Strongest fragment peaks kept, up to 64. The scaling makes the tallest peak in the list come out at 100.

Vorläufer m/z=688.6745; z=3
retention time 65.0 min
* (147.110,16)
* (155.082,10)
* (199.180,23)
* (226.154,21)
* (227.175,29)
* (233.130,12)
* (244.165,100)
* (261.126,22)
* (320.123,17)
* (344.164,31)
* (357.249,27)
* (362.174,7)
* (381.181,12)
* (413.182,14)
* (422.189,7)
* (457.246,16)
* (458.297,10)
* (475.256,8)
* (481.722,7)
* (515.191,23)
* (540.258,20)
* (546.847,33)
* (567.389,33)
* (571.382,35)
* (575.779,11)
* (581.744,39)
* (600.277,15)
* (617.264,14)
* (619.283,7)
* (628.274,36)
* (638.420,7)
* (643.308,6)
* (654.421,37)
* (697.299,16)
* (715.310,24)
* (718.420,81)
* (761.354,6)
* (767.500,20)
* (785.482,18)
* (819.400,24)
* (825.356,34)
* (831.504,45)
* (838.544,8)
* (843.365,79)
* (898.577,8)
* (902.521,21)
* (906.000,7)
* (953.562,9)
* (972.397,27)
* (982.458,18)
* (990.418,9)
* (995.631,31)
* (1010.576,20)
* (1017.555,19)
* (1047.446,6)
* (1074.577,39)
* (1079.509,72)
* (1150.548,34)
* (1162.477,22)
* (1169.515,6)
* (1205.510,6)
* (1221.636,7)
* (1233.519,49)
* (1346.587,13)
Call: M[+15.9949]ETHISQFGDAIM[+15.9949]LTLPK, very strong
Elemental formula: C90H146N22O29S2
Theoretical neutral mass: 2063.0067 Da
Error: -2.5 ppm
Protein match: Importin N-terminal domain-containing protein (SMACR_04965, A0A8S8ZZS3)
Position in protein: 663-680
Organism: Sordaria macrospora
Order taken from the database: M1-H4
Peaks accounted for:
ion	m/z
y1	147.110
y2-H2O	226.154
IM[+15.9949]-CO internal	233.130
y2	244.165
IM[+15.9949] internal	261.126
FGD internal	320.123
M[+15.9949]LT-H2O internal	344.164
y3	357.249
M[+15.9949]LT internal	362.174
b7-H2O^2+	413.182
b7^2+	422.189
y4	458.297
IM[+15.9949]LT internal	475.256
b4	515.191
y5	571.382
b10^2+	581.744
a5	600.277
b11^2+	617.264
b5	628.274
y6-CH4SO	654.421
b6-H2O	697.299
b6	715.310
y6	718.420
y7-CH4SO	767.500
b7-H2O	825.356
y7	831.504
y8-CH4SO	838.544
b7	843.365
y8	902.521
y9-CH4SO	953.562
b8	990.418
y9	1017.555
b9	1047.446
y10	1074.577
b10	1162.477
b11-CH4SO	1169.515
y11	1221.636
b11	1233.519
b12	1346.587
Looks chimeric with: ILAPYSIEWER (2+), giving b2 227.175, y4 619.283, y6 819.400, y7 982.458, y8 1079.509, y9 1150.548

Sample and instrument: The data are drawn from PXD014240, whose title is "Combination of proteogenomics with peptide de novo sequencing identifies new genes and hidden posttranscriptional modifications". Taxonomy: Sordaria macrospora. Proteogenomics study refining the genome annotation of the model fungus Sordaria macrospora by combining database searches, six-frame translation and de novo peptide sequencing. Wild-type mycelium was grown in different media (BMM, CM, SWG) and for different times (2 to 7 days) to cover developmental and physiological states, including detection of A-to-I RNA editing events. Digestion enzyme: trypsin.